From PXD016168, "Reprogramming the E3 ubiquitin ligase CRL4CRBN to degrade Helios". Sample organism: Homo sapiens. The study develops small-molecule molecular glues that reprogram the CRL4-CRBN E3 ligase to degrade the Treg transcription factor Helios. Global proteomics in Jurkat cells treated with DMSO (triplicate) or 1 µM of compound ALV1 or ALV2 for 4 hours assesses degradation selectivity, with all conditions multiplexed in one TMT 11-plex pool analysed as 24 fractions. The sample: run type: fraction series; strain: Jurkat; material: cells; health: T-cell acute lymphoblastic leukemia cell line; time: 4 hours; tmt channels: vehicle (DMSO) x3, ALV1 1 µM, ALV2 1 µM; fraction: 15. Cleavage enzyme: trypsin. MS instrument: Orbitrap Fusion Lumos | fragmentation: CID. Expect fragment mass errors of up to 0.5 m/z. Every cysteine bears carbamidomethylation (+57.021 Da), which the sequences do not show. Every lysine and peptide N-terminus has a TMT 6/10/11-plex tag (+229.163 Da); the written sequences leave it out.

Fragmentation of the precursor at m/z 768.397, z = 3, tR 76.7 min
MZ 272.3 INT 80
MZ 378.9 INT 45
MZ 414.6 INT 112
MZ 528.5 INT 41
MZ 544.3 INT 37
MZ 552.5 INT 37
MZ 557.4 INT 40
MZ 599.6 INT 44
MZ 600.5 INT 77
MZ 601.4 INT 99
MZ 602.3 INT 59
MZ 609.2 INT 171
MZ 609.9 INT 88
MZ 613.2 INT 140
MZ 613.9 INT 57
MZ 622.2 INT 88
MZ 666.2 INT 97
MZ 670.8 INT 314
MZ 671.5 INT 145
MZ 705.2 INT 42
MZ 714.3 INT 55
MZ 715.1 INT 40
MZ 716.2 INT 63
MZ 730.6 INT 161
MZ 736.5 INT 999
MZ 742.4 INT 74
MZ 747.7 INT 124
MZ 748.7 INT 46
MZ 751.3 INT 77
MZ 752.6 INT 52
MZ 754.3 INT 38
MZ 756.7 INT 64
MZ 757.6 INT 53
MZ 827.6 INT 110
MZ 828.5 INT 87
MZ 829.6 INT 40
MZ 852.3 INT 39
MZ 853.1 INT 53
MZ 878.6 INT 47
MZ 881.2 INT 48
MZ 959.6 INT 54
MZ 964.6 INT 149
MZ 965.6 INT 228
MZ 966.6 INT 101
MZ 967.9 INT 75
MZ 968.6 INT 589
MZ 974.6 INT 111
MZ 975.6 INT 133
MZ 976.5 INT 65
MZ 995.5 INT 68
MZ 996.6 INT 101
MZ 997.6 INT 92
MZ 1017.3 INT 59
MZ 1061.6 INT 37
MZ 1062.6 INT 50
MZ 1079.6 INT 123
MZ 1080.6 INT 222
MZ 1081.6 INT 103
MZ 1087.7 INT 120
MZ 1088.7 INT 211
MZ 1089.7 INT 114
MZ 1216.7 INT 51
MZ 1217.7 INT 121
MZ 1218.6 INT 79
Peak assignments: 670.8 b10²⁺; 609.2 y11²⁺; 964.6 y9; 613.2 b9²⁺; 1079.6 y10; 1087.7 b8; 414.6 b6²⁺; 974.6 b7; 827.6 b6; 601.4 y6; 272.3 y2-NH3; 1216.7 y11; 557.4 b3; 544.3 y5; 1061.6 y10-H2O
Matches:
* QQAAQAFIHN[+0.9840]SLYGPGTNR [weak, 50%]
* QQAAQAFIHNSLYGPGTN[+0.9840]R [weak, 40%]
Organism: Homo sapiens
Observed mass: 2302.169 Da